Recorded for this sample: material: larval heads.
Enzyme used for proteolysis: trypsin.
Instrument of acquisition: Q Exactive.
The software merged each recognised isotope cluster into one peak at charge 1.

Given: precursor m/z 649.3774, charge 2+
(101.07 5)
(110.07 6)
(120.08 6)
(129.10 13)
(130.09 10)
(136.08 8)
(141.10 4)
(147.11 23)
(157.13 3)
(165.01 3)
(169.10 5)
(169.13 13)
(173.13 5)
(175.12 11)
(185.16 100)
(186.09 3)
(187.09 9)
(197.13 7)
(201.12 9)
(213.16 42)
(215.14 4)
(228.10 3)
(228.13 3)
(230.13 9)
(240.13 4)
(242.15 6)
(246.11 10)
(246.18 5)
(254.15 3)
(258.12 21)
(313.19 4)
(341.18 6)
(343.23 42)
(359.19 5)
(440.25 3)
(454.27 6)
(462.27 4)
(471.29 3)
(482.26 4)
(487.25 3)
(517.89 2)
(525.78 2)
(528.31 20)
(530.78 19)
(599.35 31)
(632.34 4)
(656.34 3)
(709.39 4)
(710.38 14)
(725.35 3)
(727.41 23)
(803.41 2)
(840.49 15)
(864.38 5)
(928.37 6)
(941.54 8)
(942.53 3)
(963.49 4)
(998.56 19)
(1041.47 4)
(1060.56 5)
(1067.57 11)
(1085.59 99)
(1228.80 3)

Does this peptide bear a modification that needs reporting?
None.

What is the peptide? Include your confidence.
  VLSGTLQAGQPVK 99%

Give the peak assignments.
y1 at 147.11, y2 at 246.18, y3 at 343.23, y4 at 471.29, y5 at 528.31, y6 at 599.35, y7 at 727.41, y8 at 840.49, y9 at 941.54, y10 at 998.56, y11 at 1085.59, b2 at 213.16, y1-H2O at 129.10, y1-NH3 at 130.09, y4-NH3 at 454.27, y7-NH3 at 710.38, y9-H2O^2+ at 462.27, y11-H2O at 1067.57, b5-H2O at 440.25, a2 at 185.16, internal PV-CO at 169.13, internal LS-CO at 173.13, internal GQ at 186.09, internal PV at 197.13, internal LS at 201.12, internal TL at 215.14, internal SGT-H2O at 228.10, internal LQ at 242.15, internal SGT at 246.11, internal LQA at 313.19, internal LSGT at 359.19, imm(Q) at 101.07

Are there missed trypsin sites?
Count: 0.